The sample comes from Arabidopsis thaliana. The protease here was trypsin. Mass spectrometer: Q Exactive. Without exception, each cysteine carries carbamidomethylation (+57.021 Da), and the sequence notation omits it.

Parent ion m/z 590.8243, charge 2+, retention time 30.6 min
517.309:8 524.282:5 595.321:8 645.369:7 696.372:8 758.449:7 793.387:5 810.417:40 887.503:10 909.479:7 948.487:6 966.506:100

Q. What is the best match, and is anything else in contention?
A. TIGVNTATFTR (confident, 99%)

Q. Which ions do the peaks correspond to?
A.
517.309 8 unassigned
524.282 5 y4
595.321 8 y5
645.369 7 unassigned
696.372 8 y6
758.449 7 unassigned
793.387 5 y7-NH3
810.417 40 y7
887.503 10 unassigned
909.479 7 y8
948.487 6 y9-H2O
966.506 100 y9